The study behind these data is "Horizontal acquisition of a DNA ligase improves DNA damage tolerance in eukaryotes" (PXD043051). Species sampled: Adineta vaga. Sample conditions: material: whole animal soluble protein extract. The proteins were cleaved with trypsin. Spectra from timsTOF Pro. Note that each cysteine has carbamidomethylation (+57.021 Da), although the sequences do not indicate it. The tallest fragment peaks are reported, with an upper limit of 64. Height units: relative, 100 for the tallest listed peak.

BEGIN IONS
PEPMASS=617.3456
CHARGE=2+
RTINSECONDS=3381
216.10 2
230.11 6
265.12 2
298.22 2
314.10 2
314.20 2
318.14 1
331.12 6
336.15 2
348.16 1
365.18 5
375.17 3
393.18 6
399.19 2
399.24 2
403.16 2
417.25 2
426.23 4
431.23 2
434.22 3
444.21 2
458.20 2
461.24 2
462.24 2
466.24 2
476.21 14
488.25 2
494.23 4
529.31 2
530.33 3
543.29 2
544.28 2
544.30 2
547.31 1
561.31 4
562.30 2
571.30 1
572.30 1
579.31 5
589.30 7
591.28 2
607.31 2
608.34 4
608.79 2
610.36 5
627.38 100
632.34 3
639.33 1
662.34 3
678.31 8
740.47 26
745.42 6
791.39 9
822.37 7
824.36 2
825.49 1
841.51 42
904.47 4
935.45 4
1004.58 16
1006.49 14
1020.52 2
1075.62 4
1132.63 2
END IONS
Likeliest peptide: TGAYTIPIIER
Estimated probability: 0.99
Molecular formula: C56H92N14O17 | Calculated monoisotopic mass: 1232.6765 Da | Share of listed intensity explained: 69% | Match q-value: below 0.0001 | Measured neutral mass: 1232.677 Da
Ions assigned: [(230.11, "b3"), (265.12, "int. YT"), (314.20, "y5++"), (318.14, "int. AYT-H2O"), (336.15, "int. AYT"), (365.18, "a4"), (375.17, "b4-H2O"), (393.18, "b4"), (399.24, "y3-H2O"), (417.25, "y3"), (476.21, "b5-H2O"), (494.23, "b5"), (529.31, "y9-H2O++"), (530.33, "y4"), (579.31, "a6"), (589.30, "b6-H2O"), (607.31, "b6"), (608.34, "p-H2O++"), (610.36, "y5-NH3"), (627.38, "y5"), (740.47, "y6"), (841.51, "y7"), (1004.58, "y8"), (1075.62, "y9"), (1132.63, "y10")]
Another precursor seems to contribute: LLAICDITADK [z=2] - y4 434.22, y5 547.31, y6 662.34, y7 822.37, y8 935.45, y9 1006.49